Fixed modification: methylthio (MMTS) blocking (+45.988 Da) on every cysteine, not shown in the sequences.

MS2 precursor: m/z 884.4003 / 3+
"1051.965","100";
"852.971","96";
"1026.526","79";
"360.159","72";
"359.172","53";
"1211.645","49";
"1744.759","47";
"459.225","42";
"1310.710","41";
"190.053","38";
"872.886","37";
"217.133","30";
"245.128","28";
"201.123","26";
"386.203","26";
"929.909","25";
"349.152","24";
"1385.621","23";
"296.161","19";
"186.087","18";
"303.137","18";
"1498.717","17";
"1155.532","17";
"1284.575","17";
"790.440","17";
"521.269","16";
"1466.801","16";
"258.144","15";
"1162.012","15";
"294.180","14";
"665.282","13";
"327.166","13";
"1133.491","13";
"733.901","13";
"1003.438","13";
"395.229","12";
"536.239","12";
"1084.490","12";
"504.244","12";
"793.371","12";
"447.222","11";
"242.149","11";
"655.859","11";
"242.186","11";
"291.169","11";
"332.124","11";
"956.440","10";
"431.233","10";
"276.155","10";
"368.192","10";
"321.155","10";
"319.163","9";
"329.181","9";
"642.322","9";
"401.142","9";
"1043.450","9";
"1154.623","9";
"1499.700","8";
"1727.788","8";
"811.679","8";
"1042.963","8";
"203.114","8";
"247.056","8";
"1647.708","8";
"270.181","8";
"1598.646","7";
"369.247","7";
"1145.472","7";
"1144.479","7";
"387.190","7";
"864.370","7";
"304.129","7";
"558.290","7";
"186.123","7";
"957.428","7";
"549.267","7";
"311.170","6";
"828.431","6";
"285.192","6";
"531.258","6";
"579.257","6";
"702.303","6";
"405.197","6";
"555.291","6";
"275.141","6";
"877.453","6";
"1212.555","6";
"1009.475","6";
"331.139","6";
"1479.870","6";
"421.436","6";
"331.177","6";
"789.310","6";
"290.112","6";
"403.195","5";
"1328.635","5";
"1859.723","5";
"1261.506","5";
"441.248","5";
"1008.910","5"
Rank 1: SLQGYPFNPCLTEAQYKEMEEK (99%)
Formula: C116H175N27O38S3; Matched intensity: 40%; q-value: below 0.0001; Precursor neutral mass: 2650.179 Da
Ion assignments: y(17) 2+ 1051.965; int(PFN) 359.172; y(14) 1744.759; y(14) 2+ 872.886; b(2) 201.123; b(4) 386.203; y(15) 2+ 929.909; int(QGY) 349.152; y(11) 1385.621; y(12) 1498.717; y(9) 1155.532; y(10) 1284.575; a(5) 521.269; y(2)-H2O 258.144; y(19) 2+ 1162.012; y(5) 665.282; y(18) 2+ 1133.491; y(16) 2+ 1003.438; y(4) 536.239; y(8) 1084.490; y(6) 793.371; y(7) 956.440; y(2) 276.155; b(4)-H2O 368.192; b(3) 329.181; y(17)-NH3 2+ 1043.450; y(17)-H2O 2+ 1042.963; y(13) 1647.708; y(3)-H2O 387.190; y(14)-NH3 2+ 864.370; b(5) 549.267; b(3)-H2O 311.170; b(5)-H2O 531.258; y(3) 405.197

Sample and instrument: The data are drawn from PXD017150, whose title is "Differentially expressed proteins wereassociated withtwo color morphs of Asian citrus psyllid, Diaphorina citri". The material is from Diaphorina citri. Digest: trypsin. The mass spectrometer used for acquisition was Q Exactive.